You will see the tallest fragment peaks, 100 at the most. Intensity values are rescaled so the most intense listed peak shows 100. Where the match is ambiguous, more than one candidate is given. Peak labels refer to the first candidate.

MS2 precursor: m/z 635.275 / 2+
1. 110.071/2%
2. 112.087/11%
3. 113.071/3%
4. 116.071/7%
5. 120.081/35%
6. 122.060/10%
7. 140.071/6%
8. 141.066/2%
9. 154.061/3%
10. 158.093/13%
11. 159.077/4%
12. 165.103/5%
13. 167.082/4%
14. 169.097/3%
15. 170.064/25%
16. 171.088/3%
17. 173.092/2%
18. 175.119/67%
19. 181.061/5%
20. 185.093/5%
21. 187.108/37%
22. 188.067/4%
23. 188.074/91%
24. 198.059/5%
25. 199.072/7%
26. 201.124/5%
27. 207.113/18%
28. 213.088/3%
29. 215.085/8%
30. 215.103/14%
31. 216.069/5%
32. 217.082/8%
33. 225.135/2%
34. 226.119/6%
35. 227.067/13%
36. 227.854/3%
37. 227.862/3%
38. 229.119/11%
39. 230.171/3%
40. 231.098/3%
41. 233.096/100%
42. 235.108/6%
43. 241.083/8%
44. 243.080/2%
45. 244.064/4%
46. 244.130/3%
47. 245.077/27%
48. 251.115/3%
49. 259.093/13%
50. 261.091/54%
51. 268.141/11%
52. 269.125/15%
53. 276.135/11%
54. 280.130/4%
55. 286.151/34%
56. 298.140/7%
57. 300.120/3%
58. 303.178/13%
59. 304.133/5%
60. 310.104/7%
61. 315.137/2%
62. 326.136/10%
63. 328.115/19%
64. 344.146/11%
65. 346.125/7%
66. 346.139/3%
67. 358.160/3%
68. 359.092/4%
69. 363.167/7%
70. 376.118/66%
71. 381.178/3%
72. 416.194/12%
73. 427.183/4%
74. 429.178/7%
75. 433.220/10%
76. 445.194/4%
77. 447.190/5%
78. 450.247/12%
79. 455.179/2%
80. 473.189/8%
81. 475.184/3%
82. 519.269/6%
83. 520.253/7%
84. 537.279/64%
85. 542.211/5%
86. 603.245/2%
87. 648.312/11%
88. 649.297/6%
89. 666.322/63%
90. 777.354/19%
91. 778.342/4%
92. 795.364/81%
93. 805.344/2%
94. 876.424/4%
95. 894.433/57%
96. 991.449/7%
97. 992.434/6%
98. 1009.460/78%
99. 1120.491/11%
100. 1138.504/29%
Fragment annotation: 175.119 = y1, 303.178 = y2, 450.247 = y3, 537.279 = y4, 666.322 = y5, 795.364 = y6, 894.433 = y7, 1009.460 = y8, 1138.504 = y9, 261.091 = b2, 376.118 = b3, 475.184 = b4, 158.093 = y1-NH3, 286.151 = y2-NH3, 433.220 = y3-NH3, 519.269 = y4-H2O, 520.253 = y4-NH3, 648.312 = y5-H2O, 649.297 = y5-NH3, 777.354 = y6-H2O, 778.342 = y6-NH3, 876.424 = y7-H2O, 991.449 = y8-H2O, 992.434 = y8-NH3, 1120.491 = y9-H2O, 243.080 = b2-H2O, 233.096 = a2, 447.190 = a4, 187.108 = int(DV-CO), 199.072 = int(ES-H2O), 201.124 = int(VE-CO), 207.113 = int(SF-CO), 215.103 = int(DV), 217.082 = int(ES), 227.067 = int(ED-H2O), 229.119 = int(VE), 231.098 = int(EE-CO), 235.108 = int(SF), 241.083 = int(EE-H2O), 245.077 = int(ED), 259.093 = int(EE), 276.135 = int(FQ), 326.136 = int(EDV-H2O), 328.115 = int(EES-H2O), 344.146 = int(EDV), 346.125 = int(EES), 358.160 = int(VEE), 363.167 = int(SFQ), 445.194 = int(VEES), 473.189 = int(EDVE), 112.087 = imm R-NH3, 120.081 = imm F
Hits: {"MEDVEESFQR": 0.99}
PTMs: none; Formula: C52H80N14O21S; Calculated mass: 1268.5343 Da; Matched intensity: 77%; Cleavages seen: 9 of 9; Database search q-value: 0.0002; Neutral mass: 1268.535 Da; Order not shown by the fragments: none

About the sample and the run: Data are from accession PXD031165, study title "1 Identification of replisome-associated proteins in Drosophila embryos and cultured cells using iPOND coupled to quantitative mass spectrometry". Organism of origin: Drosophila melanogaster. Sample details: extract: iPOND streptavidin pull-down of EdU-labelled nascent chromatin; multiplexed conditions: EdU pulse and thymidine chase replicates. Protein cleavage by trypsin. Fragmentation type: HCD.